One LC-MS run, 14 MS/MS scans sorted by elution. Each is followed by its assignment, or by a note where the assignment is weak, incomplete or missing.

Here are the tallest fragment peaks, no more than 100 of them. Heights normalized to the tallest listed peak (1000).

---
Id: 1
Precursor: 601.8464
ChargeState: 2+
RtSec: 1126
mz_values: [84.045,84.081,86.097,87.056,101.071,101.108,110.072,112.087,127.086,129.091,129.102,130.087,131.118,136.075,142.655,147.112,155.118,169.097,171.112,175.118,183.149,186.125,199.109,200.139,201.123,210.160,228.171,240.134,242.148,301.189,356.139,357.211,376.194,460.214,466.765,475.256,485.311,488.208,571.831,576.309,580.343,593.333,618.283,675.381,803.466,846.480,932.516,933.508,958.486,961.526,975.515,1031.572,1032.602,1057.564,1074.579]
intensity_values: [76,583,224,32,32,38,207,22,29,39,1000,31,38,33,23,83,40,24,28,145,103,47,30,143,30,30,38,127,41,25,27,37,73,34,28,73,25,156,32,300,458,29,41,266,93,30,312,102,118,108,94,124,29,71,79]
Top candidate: KVEK[Carbamyl]VTVSNR
Certainty: 0.90
Formula: C50H91N17O17
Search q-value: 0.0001
Source protein: Histidine kinase/HSP90-like ATPase domain-containing protein (DPMN_094843, A0A9D4L5F0)
Species: Dreissena polymorpha
Fragment matches: K-NH3 immonium (84.08), y5 (576.31), y6 (675.38), y1 (175.12), y8-NH3 (958.49), y8 (975.52), y9 (1074.58), E-H2O immonium (84.05), y3 (376.19), y4 (475.26), y9-NH3 (1057.56), b2 (228.17), a1 (101.11), b3 (357.21), N immonium (87.06), b2-H2O (210.16), y7 (846.48), p-NH3²⁺ (593.33), R-NH3 immonium (112.09)

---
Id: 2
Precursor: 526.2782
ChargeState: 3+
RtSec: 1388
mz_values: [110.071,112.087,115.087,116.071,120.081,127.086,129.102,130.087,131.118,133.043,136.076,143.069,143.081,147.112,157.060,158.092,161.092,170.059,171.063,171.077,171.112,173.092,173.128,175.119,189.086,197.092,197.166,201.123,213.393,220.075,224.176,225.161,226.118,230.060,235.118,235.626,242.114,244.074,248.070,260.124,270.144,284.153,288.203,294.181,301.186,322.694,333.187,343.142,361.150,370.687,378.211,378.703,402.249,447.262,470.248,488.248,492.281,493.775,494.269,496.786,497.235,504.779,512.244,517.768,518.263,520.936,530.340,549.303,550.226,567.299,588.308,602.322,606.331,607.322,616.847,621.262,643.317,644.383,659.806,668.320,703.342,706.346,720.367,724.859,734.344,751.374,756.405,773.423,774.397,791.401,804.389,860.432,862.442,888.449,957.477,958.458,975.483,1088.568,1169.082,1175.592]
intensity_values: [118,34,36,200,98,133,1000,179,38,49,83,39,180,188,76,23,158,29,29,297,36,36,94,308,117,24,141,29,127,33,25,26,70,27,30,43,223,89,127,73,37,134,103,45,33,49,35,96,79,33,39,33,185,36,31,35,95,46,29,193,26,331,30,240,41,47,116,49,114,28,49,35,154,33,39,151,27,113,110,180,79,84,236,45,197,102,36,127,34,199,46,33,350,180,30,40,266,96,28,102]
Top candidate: none found

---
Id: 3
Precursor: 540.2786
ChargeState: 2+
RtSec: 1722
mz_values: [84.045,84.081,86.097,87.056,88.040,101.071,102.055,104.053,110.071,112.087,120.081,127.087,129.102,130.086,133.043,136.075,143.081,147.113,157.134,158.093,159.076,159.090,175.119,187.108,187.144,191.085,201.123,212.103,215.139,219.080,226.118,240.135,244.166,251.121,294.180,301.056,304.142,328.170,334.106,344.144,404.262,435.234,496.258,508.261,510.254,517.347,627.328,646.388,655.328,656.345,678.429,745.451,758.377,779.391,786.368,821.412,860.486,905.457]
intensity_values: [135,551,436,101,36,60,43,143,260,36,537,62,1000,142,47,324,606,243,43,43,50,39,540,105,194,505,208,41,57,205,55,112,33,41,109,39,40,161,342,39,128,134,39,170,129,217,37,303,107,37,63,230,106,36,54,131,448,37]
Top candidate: SMDVEITKR at M+1
Certainty: 0.90
Formula: C44H79N13O16S
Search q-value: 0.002
Fragment matches: K-NH3 immonium (84.08), y1 (175.12), a2 (191.09), y7 (860.49), L/I immonium (86.10), b3 (334.11), y5 (646.39), y6 (745.45), y4 (517.35), b2 (219.08), M immonium (104.05), E-H2O immonium (84.05), y3 (404.26), E immonium (102.06), y1-NH3 (158.09), int. DVE (344.14), y8²⁺ (496.26), D immonium (88.04), R-NH3 immonium (112.09)

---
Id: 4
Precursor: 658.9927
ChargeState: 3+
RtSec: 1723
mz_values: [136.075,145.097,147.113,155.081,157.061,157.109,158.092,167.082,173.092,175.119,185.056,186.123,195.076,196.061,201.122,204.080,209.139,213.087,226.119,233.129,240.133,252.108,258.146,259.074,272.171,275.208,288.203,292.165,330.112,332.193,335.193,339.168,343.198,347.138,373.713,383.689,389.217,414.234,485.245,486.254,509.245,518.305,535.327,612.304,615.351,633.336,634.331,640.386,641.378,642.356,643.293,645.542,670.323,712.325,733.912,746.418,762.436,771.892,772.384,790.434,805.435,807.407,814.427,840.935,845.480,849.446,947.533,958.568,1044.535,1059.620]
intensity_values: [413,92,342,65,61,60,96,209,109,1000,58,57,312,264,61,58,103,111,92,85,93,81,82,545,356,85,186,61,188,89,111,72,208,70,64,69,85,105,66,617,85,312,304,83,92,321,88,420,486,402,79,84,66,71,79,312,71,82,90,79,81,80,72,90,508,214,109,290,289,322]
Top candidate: EM[Oxidation]AC[Carbamidomethyl]GVNHTIVIDSQKR at M+1
Certainty: 0.99
Formula: C80H136N26O28S2
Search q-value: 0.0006
Source protein: RCC1-like domain-containing protein (DPMN_157672, A0A9D4EIG8)
Species: Dreissena polymorpha
Fragment matches: y1 (175.12), b2-H2O (259.07), y7 (845.48), y9 (1059.62), y5 (633.34), y6 (746.42), y4 (518.31), y8 (958.57), y15²⁺ (849.45), b3-H2O (330.11), b2-CH4SO (213.09), y7-H2O²⁺ (414.23), y1-NH3 (158.09), y15-NH3²⁺ (840.94), y13²⁺ (733.91), y6²⁺ (373.71), y1-H2O (157.11)

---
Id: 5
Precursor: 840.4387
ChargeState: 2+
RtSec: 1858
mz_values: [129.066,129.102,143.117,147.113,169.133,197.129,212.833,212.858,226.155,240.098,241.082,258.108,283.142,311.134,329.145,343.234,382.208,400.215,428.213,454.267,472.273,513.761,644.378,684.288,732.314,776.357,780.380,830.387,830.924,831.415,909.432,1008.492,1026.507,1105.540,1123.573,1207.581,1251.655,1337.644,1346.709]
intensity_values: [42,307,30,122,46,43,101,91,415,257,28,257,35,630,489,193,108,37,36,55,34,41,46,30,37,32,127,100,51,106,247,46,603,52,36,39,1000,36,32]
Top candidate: EQAVPKPVGGEDEPVK at M+1
Certainty: 0.99
Formula: C73H119N19O26
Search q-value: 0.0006
Source protein: Large ribosomal subunit protein uL22 (DPMN_110398, A0A9D4KBY9)
Species: Dreissena polymorpha
Fragment matches: y12 (1251.66), b3-H2O (311.13), y10 (1026.51), b3 (329.15), int. PK (226.16), y1-H2O (129.10), b2-H2O (240.10), b2 (258.11), y3 (343.23), y1 (147.11), p-NH3²⁺ (831.42), y8 (830.39), y4-H2O (454.27), p-H2O²⁺ (830.92), int. VP-CO (169.13), y10-H2O (1008.49), int. VP (197.13), y10²⁺ (513.76), b12 (1207.58), a4 (400.22), b4 (428.21), y4 (472.27), b2-NH3 (241.08)

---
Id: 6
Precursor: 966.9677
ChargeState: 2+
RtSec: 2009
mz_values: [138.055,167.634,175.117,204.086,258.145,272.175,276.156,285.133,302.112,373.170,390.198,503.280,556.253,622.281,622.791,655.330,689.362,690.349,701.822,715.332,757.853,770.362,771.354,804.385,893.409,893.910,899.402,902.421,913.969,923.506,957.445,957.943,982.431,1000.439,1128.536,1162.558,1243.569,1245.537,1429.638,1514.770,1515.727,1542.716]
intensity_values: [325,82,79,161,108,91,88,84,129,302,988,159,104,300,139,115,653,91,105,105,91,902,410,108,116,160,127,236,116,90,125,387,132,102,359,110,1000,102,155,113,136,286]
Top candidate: FHRDVDETKDWINEK at M+1
Certainty: 0.99
Formula: C85H126N24O28
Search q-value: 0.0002
Fragment matches: b10 (1243.57), y3 (390.20), b6 (770.36), y5 (689.36), p-NH3²⁺ (957.94), b9 (1128.54), y3-NH3 (373.17), b10²⁺ (622.28), b12 (1542.72), b14²⁺ 13C (893.91), y4 (503.28), b11 (1429.64), b8-H2O (982.43), int. DW (302.11), b7 (899.40), p-H2O²⁺ (957.45), b14²⁺ (893.41), b5 (655.33), y9 (1162.56), y2-H2O (258.15), y6 (804.39), b11²⁺ (715.33), b4 (556.25), b8 (1000.44), y2 (276.16), b2 (285.13)

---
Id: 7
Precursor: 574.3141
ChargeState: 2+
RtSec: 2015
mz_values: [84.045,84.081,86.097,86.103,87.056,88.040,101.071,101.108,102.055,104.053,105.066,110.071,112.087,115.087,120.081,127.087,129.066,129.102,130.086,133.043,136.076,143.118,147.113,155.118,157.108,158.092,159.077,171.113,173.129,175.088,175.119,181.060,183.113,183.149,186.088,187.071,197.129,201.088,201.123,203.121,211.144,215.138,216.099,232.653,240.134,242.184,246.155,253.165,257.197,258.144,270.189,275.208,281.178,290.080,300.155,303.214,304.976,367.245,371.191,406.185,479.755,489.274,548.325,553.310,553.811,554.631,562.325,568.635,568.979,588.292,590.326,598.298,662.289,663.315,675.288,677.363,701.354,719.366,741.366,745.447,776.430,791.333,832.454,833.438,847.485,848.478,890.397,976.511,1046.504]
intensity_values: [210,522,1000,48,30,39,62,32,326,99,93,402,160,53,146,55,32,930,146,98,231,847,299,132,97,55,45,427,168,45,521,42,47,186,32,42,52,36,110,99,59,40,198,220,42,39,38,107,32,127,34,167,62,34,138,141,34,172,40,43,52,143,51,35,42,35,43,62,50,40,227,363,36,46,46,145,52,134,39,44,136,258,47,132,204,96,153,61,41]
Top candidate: GLEAVEC[Carbamidomethyl]IKK at M+1
Certainty: 0.99
Formula: C49H87N13O16S
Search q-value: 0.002
Fragment matches: L/I immonium (86.10), y1-H2O (129.10), a2 (143.12), K-NH3 immonium (84.08), b2 (171.11), E immonium (102.06), y1 (147.11), E-H2O immonium (84.05), y2 (275.21), y1-NH3 (130.09), y5 (677.36), b3 (300.16), y6 (776.43), C(cam) immonium (133.04), y8 (976.51), y8-H2O²⁺ (479.76), y4 (548.33), b4 (371.19), K immonium (101.11), y2-H2O (257.20)

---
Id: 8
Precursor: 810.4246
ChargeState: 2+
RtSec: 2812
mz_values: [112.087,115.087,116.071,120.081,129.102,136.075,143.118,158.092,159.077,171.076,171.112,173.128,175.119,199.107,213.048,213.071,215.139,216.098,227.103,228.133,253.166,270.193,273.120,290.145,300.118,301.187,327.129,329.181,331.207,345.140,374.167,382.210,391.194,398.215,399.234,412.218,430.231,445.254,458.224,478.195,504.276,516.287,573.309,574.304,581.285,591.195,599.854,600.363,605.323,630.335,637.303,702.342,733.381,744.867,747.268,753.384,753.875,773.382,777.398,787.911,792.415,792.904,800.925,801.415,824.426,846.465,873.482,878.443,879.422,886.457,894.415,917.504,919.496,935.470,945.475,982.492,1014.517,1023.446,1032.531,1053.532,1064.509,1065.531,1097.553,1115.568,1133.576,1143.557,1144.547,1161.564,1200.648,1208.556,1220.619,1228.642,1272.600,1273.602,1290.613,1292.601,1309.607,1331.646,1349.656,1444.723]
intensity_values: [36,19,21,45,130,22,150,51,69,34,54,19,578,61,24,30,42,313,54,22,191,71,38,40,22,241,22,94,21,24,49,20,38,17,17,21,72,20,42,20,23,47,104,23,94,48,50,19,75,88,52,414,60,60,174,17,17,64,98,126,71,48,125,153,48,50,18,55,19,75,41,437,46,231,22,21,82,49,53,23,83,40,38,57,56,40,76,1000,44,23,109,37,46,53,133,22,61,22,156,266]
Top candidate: LRESTDALQTLTDR at M+1
Certainty: 0.99
Formula: C66H115N21O26
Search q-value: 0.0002
Source protein: Ras GTPase-activating-like protein IQGAP1 (DPMN_106592, A0A9D4K591)
Species: Dreissena polymorpha
Fragment matches: y1 (175.12), y8 (917.50), b6 (702.34), b13 (1444.72), b2-NH3 (253.17), y12 (1349.66), p-NH3²⁺ (801.42), p-H2O²⁺ (800.93), y11 (1220.62), b9 (1014.52), b8 (886.46), y5 (605.32), b2 (270.19), b7 (773.38), y6 (733.38), y13-NH3²⁺ (744.87), b10 (1115.57), y10 (1133.58), y9 (1032.53), y1-NH3 (158.09), y7 (846.47), y3-NH3 (374.17), int. TL (215.14), y2 (290.15), y3 (391.19), y2-NH3 (273.12), b10-H2O (1097.55), b11 (1228.64), R-NH3 immonium (112.09), y4 (504.28), y12-H2O (1331.65), b3-NH3 (382.21), y13²⁺ (753.38), b3 (399.23)

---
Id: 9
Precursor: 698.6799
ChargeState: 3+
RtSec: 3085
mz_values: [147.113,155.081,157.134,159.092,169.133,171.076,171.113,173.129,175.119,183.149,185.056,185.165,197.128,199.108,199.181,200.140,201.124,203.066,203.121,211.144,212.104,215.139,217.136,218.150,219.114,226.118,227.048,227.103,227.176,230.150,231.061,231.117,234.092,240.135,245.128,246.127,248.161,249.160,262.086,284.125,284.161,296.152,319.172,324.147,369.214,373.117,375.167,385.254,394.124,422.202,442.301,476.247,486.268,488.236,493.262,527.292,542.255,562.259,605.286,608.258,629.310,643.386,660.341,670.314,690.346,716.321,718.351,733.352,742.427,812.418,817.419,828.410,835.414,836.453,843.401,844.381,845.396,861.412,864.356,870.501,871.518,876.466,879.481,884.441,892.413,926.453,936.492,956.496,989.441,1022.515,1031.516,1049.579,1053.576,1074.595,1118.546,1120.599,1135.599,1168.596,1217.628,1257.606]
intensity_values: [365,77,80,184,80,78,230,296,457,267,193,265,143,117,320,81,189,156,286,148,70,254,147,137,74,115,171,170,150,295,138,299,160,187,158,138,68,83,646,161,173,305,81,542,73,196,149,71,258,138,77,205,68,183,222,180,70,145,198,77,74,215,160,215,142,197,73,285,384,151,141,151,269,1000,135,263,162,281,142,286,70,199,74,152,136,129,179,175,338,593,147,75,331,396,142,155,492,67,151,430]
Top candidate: DDYLTKVPEGIQQENNTK at M+2
Certainty: 0.99
Formula: C89H142N24O34
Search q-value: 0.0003
Source protein: Valine--tRNA ligase (DPMN_092184, A0A9D4R1F4)
Species: Dreissena polymorpha
Fragment matches: y11 (1257.61), y1 (147.11), y2-H2O (230.15), y6 (733.35), y7 (861.41), b7 (835.41), y7-NH3 (844.38), b3 (394.12), y4 (476.25), y5 (605.29), y6-NH3 (716.32), y8-H2O (956.50), int. PEG (284.13), a2 (203.07), y9 (1031.52), b10 (1118.55), b7-H2O (817.42), b2 (231.06), y7-H2O²⁺ (422.20), y7-H2O (843.40), int. LTKV (442.30), b5 (608.26), y11²⁺ (629.31), b6-H2O (718.35), y2 (248.16)

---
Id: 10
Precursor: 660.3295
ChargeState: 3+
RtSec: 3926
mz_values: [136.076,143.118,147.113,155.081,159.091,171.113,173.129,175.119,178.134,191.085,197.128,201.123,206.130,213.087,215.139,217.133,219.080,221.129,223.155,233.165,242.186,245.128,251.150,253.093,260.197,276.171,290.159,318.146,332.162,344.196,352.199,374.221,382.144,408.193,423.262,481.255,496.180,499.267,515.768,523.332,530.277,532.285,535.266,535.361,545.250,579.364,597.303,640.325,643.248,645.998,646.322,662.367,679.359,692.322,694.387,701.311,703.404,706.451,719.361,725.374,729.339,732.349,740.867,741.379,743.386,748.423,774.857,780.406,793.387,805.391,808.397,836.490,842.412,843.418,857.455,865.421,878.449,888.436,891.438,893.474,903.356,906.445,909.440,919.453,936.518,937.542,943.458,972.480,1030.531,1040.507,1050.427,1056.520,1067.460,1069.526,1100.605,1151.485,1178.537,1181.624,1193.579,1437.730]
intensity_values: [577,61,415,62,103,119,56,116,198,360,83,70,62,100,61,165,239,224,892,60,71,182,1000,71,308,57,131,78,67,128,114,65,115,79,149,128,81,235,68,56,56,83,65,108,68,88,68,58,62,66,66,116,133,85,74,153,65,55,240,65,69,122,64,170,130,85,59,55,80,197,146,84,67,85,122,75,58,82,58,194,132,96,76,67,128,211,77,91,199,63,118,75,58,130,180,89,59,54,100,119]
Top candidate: RLDFFETPDYDYLRK at M+1
Certainty: 0.98
Formula: C92H132N22O27
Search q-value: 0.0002
Source protein: non-specific serine/threonine protein kinase (DPMN_114453, A0A9D4KJD4)
Species: Dreissena polymorpha
Fragment matches: Y immonium (136.08), y1 (147.11), b6 (808.40), b5 (679.36), y8 (1069.53), y6 (857.46), y7 (972.48), y4 (579.36), b4 (532.29), b7 (909.44), y5 (694.39), y8²⁺ (535.27), b7-H2O (891.44), a6 (780.41)

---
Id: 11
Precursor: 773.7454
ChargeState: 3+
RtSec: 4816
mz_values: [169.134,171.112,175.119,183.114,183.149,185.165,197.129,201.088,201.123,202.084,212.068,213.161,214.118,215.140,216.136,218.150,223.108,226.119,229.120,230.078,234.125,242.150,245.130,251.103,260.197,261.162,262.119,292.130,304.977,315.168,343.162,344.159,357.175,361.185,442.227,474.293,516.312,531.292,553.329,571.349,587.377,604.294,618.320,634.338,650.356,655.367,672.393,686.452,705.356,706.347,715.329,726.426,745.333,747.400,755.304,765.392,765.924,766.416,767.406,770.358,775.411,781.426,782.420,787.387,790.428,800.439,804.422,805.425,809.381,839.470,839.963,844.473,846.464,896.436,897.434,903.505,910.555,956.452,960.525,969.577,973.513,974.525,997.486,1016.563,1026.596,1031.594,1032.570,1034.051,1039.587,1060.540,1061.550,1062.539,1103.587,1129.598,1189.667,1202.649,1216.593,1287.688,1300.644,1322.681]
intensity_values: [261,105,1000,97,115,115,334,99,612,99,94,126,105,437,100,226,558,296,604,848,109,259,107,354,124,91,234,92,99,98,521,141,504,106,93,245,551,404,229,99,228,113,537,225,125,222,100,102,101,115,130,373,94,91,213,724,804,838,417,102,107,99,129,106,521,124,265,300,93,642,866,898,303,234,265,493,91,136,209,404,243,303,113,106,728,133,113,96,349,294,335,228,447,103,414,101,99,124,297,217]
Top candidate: SYFNKFGEVVDVFIPRPFR at M+2
Certainty: 0.90
Formula: C112H161N27O27
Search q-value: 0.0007
Source protein: TAR DNA-binding protein 43 (DPMN_124095, A0A9D4JTI7)
Species: Dreissena polymorpha
Fragment matches: y1 (175.12), y13²⁺ (765.92), y14²⁺ (839.47), a2 (223.11), y8²⁺ (516.31), y15²⁺ (903.51), p-NH3³⁺ (767.41), b2 (251.10), y5-NH3 (655.37), y16²⁺ (960.53), b6 (787.39), b6-NH3 (770.36), y5 (672.39), y17²⁺ (1034.05)

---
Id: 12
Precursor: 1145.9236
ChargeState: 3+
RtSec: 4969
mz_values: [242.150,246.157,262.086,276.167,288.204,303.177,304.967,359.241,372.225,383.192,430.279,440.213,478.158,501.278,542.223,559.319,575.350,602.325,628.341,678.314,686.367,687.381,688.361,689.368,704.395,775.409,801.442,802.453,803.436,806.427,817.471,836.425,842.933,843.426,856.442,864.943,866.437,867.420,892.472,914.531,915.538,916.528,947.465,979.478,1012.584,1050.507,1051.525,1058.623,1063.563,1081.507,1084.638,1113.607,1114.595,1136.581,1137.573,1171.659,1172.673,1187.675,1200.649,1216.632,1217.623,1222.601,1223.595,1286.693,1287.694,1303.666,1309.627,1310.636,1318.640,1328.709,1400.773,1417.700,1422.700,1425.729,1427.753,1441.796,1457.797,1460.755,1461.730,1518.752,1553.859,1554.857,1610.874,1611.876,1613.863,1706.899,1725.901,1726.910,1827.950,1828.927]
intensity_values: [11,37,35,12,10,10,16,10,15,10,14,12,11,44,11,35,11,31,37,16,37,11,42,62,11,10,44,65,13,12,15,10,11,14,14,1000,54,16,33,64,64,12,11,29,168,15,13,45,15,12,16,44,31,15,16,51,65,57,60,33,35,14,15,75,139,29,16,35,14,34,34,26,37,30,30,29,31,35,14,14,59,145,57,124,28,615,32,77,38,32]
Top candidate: NKTNNNINESFTGLADM[Oxidation]LLQSTPIISTPASAR at M+1
Certainty: 0.65
Fragment matches: y10 (1012.58), y15 (1554.86), y8 (802.45), y9 (915.54), y7 (689.37), y12 (1200.65), y11 (1113.61), y5 (501.28), y2 (246.16), y13 (1328.71), y6 (602.33), y14 (1441.80), b16²⁺ (867.42), y25²⁺ (1318.64)

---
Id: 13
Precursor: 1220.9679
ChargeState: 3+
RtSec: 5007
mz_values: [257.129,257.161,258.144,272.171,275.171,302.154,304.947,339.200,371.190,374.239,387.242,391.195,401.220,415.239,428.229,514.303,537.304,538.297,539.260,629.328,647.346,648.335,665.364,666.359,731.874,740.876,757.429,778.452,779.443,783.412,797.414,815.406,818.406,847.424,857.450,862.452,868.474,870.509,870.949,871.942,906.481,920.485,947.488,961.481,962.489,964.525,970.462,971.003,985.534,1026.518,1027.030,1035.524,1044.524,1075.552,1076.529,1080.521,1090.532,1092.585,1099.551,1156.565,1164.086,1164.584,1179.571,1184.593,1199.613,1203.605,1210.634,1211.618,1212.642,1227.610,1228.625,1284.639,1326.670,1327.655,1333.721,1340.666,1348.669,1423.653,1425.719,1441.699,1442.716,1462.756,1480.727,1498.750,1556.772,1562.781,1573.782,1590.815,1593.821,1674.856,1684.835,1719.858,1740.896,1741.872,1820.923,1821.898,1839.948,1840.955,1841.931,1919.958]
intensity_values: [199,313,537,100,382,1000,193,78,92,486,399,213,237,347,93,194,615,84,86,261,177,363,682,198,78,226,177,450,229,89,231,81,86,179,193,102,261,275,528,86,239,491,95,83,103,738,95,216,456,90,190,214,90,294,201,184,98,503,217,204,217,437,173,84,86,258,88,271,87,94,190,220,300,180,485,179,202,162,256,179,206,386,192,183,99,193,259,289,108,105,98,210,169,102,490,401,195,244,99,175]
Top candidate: LGMIVDKIDKDHDLFVTEQELQQWIQYVQK at M+1
Certainty: 0.99
Formula: C166H259N41O50S
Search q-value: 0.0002
Source protein: Reticulocalbin-3 (DPMN_033886, A0A9D4M4L9)
Species: Dreissena polymorpha
Fragment matches: b3 (302.15), y7 (964.53), y5 (665.36), y4 (537.30), y2-NH3 (258.14), b15²⁺ (870.95), y8 (1092.59), b16²⁺ (920.49), y14 (1820.92), y3 (374.24), y10 (1333.72), b9 (985.53), y6 (778.45), b20²⁺ 13C (1164.58), a4 (387.24), y11 (1462.76), y2 (275.17), y5-NH3 (648.34), b4 (415.24), y2-H2O (257.16), y8-NH3 (1075.55), y12 (1590.82), b8 (870.51), b11-NH3 (1211.62), b6 (629.33), y25²⁺ (1573.78), y9-NH3 (1203.61), b16 13C (1840.96), int. GMIV (401.22), b14²⁺ (797.41), b13²⁺ (740.88), b22²⁺ (1284.64), b19²⁺ (1099.55), b20²⁺ (1164.09), b17²⁺ (971.00), b18²⁺ (1035.52), int. QYV (391.20), y13 (1719.86), b23²⁺ (1348.67), b16 (1839.95), b5 (514.30), b13 (1480.73), b18-NH3²⁺ (1027.03), b24²⁺ (1441.70), b7 (757.43), y15 (1919.96), b15 (1740.90), b14 (1593.82), b17-NH3²⁺ (962.49), b15-NH3²⁺ (862.45), b28-NH3²⁺ (1684.84), y7-NH3 (947.49), int. QWI (428.23), int. QEL (371.19), b18-H2O²⁺ (1026.52), b11-H2O (1210.63), y11²⁺ (731.87)

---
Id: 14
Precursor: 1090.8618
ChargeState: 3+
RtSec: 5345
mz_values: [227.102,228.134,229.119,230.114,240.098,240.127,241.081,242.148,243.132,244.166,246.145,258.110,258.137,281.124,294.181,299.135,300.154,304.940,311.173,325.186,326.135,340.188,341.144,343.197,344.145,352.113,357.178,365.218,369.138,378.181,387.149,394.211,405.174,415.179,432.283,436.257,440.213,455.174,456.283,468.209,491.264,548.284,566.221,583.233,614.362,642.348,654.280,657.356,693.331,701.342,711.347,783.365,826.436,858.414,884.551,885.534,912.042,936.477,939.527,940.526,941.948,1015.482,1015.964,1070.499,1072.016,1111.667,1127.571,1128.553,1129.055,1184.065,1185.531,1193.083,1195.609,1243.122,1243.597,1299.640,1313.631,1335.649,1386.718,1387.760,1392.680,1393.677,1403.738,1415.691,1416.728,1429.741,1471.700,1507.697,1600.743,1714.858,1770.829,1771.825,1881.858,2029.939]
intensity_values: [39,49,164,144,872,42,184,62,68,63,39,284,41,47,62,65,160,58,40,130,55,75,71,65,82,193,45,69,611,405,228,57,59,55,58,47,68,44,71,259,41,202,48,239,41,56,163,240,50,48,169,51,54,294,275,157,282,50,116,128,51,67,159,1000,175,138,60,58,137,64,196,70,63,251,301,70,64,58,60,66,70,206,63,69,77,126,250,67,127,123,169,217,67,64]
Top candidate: EQEVDALTQLLMQGLEGTKDPDFYGIC[Carbamidomethyl]AK at M+1
Certainty: 0.98
Formula: C142H225N35O49S2
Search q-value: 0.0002
Source protein: LIM zinc-binding domain-containing protein (DPMN_157902, A0A9D4ELF1)
Species: Dreissena polymorpha
Fragment matches: y9 (1070.50), b2-H2O (240.10), b3-H2O (369.14), y3 (378.18), y7 (858.41), b2 (258.11), b4-H2O (468.21), y22²⁺ (1243.12), y13 (1471.70), b5-H2O (583.23), b3 (387.15), y16 13C (1771.83), y5 (548.28), y10 (1185.53), b2-NH3 (241.08), y19²⁺ (1072.02), y6 (711.35), y16 (1770.83), int. EV (229.12), b6-H2O (654.28), int. DAL (300.15), a2 (230.11), y20²⁺ 13C (1129.06), int. LTQ-H2O (325.19), y14 (1600.74), int. EVD (344.15), int. LTQL (456.28), y23²⁺ (1299.64), y25²⁺ (1392.68), y17-NH3 (1881.86), y18²⁺ (1015.48), int. LTQ (343.20), y21-NH3²⁺ (1184.07), y11 (1313.63), y18 (2029.94), int. QL (242.15), b10 (1127.57), y20²⁺ (1128.55), int. EVD-H2O (326.14), int. QEV (357.18), y4 (491.26)

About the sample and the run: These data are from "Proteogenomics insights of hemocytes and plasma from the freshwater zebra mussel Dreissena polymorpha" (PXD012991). The sample was obtained from Dreissena polymorpha. Proteins run briefly into SDS-PAGE, excised as a single band, trypsin digested; peptides analysed by LC-MS/MS on a Q Exactive HF. The peptides come from proteins digested with trypsin.